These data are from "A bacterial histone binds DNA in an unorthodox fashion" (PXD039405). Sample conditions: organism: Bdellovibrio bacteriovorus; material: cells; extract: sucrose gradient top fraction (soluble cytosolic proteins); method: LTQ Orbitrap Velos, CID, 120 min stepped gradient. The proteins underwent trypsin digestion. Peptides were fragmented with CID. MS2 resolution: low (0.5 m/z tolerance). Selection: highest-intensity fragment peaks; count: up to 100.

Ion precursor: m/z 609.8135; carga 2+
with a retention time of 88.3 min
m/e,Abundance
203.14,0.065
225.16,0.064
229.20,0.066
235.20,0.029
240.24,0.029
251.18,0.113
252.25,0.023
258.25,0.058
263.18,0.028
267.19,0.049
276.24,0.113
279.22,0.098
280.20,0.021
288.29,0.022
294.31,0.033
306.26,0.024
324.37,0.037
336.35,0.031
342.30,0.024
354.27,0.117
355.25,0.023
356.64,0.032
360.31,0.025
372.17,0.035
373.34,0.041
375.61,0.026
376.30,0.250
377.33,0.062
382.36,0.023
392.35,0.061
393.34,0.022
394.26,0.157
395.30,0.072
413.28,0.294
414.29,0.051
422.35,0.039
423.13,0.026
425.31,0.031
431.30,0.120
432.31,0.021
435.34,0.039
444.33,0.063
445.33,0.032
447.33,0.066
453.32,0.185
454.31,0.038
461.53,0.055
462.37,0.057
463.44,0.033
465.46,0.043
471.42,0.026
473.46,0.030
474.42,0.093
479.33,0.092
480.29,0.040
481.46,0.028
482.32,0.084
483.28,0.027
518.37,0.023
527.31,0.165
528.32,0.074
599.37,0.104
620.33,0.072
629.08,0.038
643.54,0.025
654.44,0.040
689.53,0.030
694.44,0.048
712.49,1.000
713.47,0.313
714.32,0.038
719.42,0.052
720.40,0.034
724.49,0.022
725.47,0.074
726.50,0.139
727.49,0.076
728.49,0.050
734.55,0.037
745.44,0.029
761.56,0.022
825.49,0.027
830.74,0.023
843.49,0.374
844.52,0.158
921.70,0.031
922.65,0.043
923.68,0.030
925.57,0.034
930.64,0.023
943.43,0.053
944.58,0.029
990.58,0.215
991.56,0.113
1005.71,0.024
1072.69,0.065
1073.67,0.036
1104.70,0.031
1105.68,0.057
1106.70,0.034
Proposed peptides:
#1 LDFMIVSHEK (prob. 0.99)
Precursor mass error: +0.8 ppm; Matched intensity: 50%; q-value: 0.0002; Protein: Protein translocase subunit SecD (secD, Q6MKZ2); Position in protein: 202-211; Protein's organism: Bdellovibrio bacteriovorus; Measured neutral mass: 1217.612 Da; Residues the ladder does not order: E9-K10
Ions assigned: 712.49 (y6), 843.49 (y7), 713.47 (y6 isotope), 413.28 (y3), 376.30 (b3), 990.58 (y8), 844.52 (y7 isotope), 991.56 (y8 isotope), 276.24 (y2), 599.37 (y5), 479.33 (a4), 482.32 (y4-H2O), 620.33 (b5), 229.20 (b2), 377.33 (b3 isotope), 258.25 (y2-H2O), 1105.68 (y9), 719.42 (b6), 414.29 (y3 isotope), 694.44 (y6-H2O), 925.57 (b8-H2O), 1106.70 (y9 isotope), 825.49 (y7-H2O)